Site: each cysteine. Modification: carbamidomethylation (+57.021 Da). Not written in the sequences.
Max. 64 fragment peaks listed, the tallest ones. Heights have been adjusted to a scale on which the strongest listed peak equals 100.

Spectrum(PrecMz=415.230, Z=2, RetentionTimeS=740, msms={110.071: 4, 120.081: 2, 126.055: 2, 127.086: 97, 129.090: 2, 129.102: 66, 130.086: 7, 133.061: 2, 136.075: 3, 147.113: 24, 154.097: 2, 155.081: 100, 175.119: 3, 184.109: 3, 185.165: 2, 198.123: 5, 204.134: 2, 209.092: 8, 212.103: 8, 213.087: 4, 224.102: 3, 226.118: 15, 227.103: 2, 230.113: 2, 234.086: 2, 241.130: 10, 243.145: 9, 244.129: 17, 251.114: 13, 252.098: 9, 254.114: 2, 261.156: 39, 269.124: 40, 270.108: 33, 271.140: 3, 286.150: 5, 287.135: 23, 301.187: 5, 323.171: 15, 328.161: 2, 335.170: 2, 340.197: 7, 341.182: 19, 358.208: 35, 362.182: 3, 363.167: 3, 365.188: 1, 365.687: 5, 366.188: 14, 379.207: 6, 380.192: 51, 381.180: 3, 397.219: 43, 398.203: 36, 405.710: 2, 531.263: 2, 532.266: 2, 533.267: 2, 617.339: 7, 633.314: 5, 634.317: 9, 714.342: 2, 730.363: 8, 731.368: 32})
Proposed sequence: KQTNPNK
ID confidence: 60%
Peaks accounted for:
129.102 y1-H2O
130.086 y1-NH3
147.113 y1
243.145 y2-H2O
244.129 y2-NH3
261.156 y2
340.197 b3-H2O
341.182 b3-NH3
358.208 b3

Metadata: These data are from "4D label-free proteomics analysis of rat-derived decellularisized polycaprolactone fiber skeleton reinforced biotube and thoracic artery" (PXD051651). organism=Rattus norvegicus. The sample: material: decellularized polycaprolactone fiber reinforced biotube. The proteins were cleaved with trypsin. Instrument: Orbitrap Fusion, HCD.